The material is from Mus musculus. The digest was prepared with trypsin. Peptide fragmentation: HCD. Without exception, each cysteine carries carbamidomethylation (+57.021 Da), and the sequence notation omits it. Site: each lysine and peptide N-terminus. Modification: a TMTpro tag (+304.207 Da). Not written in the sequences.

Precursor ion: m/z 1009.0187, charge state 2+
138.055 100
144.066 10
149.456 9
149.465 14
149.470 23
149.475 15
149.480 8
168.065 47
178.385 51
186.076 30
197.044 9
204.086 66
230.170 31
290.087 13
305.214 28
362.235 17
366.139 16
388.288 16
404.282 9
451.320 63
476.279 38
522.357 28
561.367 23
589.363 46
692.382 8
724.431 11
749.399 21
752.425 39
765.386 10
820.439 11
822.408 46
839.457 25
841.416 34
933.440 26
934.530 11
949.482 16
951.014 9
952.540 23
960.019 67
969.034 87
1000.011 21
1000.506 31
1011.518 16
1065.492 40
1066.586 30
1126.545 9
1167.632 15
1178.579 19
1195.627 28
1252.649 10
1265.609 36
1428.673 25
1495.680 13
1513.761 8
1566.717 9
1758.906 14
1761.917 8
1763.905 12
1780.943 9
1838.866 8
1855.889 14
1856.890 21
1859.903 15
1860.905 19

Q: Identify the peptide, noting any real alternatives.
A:
1. GNIYSLNEGY[Phospho]AK, probability 0.99

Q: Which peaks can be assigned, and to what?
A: 305.214 is tag ion | 362.235 is b1 | 451.320 is y1 | 476.279 is b2 | 522.357 is y2 | 561.367 is a3 | 589.363 is b3 | 724.431 is a4 | 752.425 is b4 | 765.386 is y3 | 822.408 is y4 | 839.457 is b5 | 933.440 is y5-H2O | 934.530 is b6-H2O | 952.540 is b6 | 1000.011 is parent-H2O++ | 1000.506 is parent-NH3++ | 1065.492 is y6 | 1066.586 is b7 | 1167.632 is a8 | 1178.579 is y7 | 1195.627 is b8 | 1252.649 is b9 | 1265.609 is y8 | 1428.673 is y9 | 1495.680 is b10 | 1566.717 is b11

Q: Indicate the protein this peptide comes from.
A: Fructose-1,6-bisphosphatase 1 (Fbp1, Q9QXD6), residues 207 to 218 (other genes whose proteins hold it: 1).

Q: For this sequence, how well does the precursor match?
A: From the calculated m/z, 1009.0180, an error of +0.7 ppm follows.

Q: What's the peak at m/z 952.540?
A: m/z 952.540 is labelled b6, which refers to the first 6 residues (GNIYSL), charge 1+.